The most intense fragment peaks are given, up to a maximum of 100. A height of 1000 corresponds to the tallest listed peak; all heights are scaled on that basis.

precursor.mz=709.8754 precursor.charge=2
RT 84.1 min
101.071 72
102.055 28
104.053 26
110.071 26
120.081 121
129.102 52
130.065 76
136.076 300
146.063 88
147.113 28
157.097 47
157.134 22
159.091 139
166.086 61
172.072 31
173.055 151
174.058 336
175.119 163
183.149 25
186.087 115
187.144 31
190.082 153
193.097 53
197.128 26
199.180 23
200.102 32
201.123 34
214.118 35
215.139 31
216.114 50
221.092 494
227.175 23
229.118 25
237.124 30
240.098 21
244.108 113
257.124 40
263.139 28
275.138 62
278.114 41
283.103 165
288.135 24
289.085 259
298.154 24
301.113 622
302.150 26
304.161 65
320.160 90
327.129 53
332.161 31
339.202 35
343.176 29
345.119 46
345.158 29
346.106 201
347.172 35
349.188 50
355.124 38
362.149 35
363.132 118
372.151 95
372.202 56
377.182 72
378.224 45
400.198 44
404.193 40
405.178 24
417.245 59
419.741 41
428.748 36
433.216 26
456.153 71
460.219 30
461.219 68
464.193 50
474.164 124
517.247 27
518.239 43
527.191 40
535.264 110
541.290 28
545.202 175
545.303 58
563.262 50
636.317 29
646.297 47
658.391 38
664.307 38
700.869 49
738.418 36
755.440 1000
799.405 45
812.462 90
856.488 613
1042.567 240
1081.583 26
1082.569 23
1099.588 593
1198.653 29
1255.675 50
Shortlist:
1. YGVGWTPLQLER, 99%
Modified residues: none | Calculated monoisotopic mass: 1417.7354 Da | Precursor mass error: +0.6 ppm | Cleavages seen: 11 of 11 | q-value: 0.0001 | Residues the ladder does not order: none
Interpreted peaks:
175.12 y1
304.16 y2
417.25 y3
545.30 y4
658.39 y5
755.44 y6
378.22 y6 2+
856.49 y7
428.75 y7 2+
1042.57 y8
1099.59 y9
1198.65 y10
1255.68 y11
221.09 b2
320.16 b3
377.18 b4
563.26 b5
664.31 b6
738.42 y6-NH3
419.74 y7-H2O 2+
1081.58 y9-H2O
1082.57 y9-NH3
541.29 y9-H2O 2+
302.15 b3-H2O
646.30 b6-H2O
193.10 a2
349.19 a4
535.26 a5
636.32 a6
700.87 parent-H2O 2+
129.10 int(GV-CO)
157.10 int(GV)
214.12 int(GVG)
216.11 int(GW-CO)
244.11 int(GW)
288.14 int(WT)
339.20 int(PLQ)
343.18 int(VGW)
345.16 int(GWT)
400.20 int(GVGW)
101.07 immonium Q
102.06 immonium E
136.08 immonium Y
159.09 immonium W

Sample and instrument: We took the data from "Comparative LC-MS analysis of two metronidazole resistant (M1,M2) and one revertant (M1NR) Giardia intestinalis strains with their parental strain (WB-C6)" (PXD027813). Source organism: Giardia lamblia ATCC 50803. Conditions of this sample: material: trophozoite cells; medium: TYI-S-33; strain: WB-C6; genotype: parental, metronidazole sensitive. Protein digestion was performed with trypsin. Instrument = Q Exactive Plus; fragmentation = HCD.